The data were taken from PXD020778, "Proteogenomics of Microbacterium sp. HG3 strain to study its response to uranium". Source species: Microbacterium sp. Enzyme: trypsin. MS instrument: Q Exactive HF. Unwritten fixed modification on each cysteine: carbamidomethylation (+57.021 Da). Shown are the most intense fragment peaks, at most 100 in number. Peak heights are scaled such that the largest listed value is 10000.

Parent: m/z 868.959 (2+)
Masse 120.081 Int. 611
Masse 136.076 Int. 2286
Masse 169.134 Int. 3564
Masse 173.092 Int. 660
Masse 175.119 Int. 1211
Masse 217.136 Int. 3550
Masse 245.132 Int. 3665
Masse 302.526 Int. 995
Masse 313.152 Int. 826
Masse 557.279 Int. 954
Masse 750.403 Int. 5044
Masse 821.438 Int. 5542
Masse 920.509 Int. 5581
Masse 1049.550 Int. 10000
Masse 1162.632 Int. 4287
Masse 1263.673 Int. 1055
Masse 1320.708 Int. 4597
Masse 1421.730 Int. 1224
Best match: LMATGTIEVAPLAYMR - 99%
Formula: C77H129N19O22S2
Calculated mass: 1735.9001 Da
Share of listed intensity explained: 89%
Bonds covered: 10 of 15
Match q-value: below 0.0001
Neutral mass: 1735.903 Da
Annotation: 175.119 = y1 | 750.403 = y6 | 821.438 = y7 | 920.509 = y8 | 1049.550 = y9 | 1162.632 = y10 | 1263.673 = y11 | 1320.708 = y12 | 1421.730 = y13 | 245.132 = b2 | 557.279 = b6-H2O | 217.136 = a2 | 173.092 = int. AT | 136.076 = imm(Y)